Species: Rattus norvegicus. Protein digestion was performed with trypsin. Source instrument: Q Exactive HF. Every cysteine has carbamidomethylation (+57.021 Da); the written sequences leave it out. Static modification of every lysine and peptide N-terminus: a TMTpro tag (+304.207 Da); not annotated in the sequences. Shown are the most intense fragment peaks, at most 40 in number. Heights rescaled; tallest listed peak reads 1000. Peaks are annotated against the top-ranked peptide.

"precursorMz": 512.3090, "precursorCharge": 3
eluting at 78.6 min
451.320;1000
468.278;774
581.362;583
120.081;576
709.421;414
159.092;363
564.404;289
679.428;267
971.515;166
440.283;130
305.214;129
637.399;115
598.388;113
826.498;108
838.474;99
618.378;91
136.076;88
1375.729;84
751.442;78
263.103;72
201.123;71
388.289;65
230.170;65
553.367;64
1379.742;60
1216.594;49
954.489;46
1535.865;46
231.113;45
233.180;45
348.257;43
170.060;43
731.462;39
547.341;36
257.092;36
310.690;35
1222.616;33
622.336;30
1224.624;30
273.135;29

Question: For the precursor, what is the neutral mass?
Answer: The neutral mass is 1533.905 Da, from (m/z − 1.00728) × 3.

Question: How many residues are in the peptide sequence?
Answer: Length: 7 residues.

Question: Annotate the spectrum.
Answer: y1 451.32 | y2 564.40 | y3 679.43 | y4 826.50 | b1 468.28 | b2 581.36 | b3 709.42 | b5 971.52 | b4-H2O 838.47 | b5-NH3 954.49 | a1 440.28 | a2 553.37 | int FD 263.10 | F immonium 120.08 | Y immonium 136.08 | whole tag 305.21

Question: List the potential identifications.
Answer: YLQFDIK [99%]

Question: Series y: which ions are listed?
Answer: y1, y2, y3 and y4.

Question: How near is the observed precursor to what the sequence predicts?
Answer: Computed m/z 512.3090, giving 0.0 ppm error.

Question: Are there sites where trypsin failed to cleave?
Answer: No missed cleavages.

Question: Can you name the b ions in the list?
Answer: b1, b2, b3 and b5.